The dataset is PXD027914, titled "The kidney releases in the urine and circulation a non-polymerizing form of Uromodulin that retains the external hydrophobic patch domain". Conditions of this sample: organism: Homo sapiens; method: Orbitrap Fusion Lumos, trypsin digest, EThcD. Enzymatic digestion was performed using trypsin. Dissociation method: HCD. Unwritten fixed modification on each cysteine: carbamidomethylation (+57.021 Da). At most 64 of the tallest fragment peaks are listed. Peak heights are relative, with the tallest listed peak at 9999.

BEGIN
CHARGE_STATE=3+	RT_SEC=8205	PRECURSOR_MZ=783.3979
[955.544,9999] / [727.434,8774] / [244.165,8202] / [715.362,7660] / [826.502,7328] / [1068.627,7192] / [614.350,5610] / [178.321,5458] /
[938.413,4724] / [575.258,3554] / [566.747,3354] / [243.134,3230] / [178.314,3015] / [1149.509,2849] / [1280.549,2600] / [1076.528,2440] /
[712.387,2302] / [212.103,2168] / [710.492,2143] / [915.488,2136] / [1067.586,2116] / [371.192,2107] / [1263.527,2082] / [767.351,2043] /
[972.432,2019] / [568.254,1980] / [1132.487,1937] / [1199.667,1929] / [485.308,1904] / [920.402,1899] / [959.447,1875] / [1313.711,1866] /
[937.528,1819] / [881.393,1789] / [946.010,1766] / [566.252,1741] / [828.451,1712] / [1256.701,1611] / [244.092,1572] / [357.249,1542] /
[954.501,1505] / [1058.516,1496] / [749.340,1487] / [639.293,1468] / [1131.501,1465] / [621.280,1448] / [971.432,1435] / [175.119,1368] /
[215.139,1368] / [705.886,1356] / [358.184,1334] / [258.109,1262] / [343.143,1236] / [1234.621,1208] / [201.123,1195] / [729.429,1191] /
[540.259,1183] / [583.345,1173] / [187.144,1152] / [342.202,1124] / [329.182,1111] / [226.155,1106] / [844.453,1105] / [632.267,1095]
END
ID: EMGHLAQNGPGGMLEVLEQLPK [almost certain]
Precursor mass error: +2.3 ppm
Share of listed intensity explained: 68%
Bonds covered: 16 of 21
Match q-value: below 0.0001
Neutral mass: 2347.172 Da
Order not shown by the fragments: E1-L5, P21-K22
Explained peaks: GPG internal 212.103, LE-CO internal 215.139, y2-H2O 226.155, LE internal 243.134, y2 244.165, EQ internal 258.109, LEV internal 342.202, PGGM internal 343.143, y3 357.249, LEQ internal 371.192, y4 485.308, a5 540.259, b12-H2O²⁺ 566.252, b12-NH3²⁺ 566.747, b5 568.254, b12²⁺ 575.258, y5 614.350, b6-H2O 621.280, b13-NH3²⁺ 632.267, b6 639.293, y13²⁺ 705.886, y6 727.434, b7-H2O 749.340, b7 767.351, y7 826.502, b8 881.393, b9-H2O 920.402, y8-H2O 937.528, b9 938.413, y8 955.544, y9 1068.627, b12-H2O 1131.501, b12-NH3 1132.487, b12 1149.509, y10 1199.667, y11 1256.701, b13-NH3 1263.527, b13 1280.549, y12 1313.711